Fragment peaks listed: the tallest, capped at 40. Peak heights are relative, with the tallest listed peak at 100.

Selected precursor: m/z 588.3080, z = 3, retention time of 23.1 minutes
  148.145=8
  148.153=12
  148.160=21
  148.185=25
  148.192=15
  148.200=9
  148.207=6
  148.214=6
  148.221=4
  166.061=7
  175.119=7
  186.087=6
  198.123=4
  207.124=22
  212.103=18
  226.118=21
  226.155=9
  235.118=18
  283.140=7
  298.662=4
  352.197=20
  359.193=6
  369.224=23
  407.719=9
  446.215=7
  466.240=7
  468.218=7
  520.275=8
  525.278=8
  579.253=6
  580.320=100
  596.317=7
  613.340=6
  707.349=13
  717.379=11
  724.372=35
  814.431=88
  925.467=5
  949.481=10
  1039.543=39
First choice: KPNANAQPQPHPNPPR (99%)
Mods: none | Calculated monoisotopic mass: 1761.9023 Da | Matched intensity: 81% | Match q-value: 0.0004 | Order not fixed by the main ion series: K1-P2, N3-N5, P8-Q9, P12-N13
Ion assignments: 175.119 (y1) | 186.087 (int NA) | 198.123 (int QP-CO) | 207.124 (int PH-CO) | 212.103 (int PN) | 226.118 (int QP) | 226.155 (b2) | 235.118 (int PH) | 283.140 (int PNA) | 298.662 (b6^2+) | 352.197 (y3-NH3) | 359.193 (y6^2+) | 369.224 (y3) | 407.719 (y7^2+) | 446.215 (int PHPN) | 466.240 (y4-NH3) | 468.218 (int PNANA) | 520.275 (y9^2+) | 525.278 (b5) | 580.320 (y5) | 596.317 (b6) | 707.349 (b7-NH3) | 717.379 (y6) | 724.372 (b7) | 814.431 (y7) | 925.467 (y8-NH3) | 949.481 (b9) | 1039.543 (y9)

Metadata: The peptides come from proteins digested with trypsin. Acquisition instrument: Orbitrap Fusion.